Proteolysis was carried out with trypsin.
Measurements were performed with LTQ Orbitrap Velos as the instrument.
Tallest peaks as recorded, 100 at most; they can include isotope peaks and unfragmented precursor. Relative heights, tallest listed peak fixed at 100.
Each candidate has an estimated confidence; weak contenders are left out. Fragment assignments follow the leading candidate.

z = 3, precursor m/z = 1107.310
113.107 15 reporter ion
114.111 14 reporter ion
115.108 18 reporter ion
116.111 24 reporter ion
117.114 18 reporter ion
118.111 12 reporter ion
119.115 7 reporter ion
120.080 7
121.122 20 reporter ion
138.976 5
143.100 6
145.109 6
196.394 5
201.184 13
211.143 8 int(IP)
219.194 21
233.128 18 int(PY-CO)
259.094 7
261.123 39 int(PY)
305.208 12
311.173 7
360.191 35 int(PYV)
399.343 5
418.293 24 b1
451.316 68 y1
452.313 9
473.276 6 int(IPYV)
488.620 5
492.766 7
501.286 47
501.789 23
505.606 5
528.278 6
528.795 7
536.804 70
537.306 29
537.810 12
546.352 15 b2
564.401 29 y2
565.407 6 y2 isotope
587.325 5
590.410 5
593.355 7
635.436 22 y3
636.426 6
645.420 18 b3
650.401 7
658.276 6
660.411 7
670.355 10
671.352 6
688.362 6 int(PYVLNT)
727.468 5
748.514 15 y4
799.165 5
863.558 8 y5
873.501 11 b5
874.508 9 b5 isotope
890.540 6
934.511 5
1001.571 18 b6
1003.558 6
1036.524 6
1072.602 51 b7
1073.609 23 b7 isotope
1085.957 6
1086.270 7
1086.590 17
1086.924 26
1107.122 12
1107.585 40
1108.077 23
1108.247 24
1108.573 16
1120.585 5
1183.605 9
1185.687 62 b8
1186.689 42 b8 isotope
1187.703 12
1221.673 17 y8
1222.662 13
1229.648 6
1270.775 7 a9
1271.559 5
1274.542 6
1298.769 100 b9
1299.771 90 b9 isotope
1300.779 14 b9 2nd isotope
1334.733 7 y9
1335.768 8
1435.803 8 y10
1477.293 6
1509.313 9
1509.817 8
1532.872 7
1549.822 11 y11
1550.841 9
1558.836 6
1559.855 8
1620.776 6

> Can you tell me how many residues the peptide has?
A total of 24 residues.

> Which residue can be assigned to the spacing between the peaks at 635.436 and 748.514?
The gap is 113.078, which matches leucine or isoleucine (L/I), residue mass 113.084.

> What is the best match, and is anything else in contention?
[+304.2054]-LQVNNQALIPYVLNTLNDEDLALK[+304.2054]
How sure: very likely
Competing matches: none

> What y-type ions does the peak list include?
y1, y2, y3, y4, y5, y8, y9, y10 and y11.

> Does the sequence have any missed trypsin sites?
No, none.

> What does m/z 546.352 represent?
Peak m/z 546.352 -> b2: the first 2 residues (LQ), charge 1+.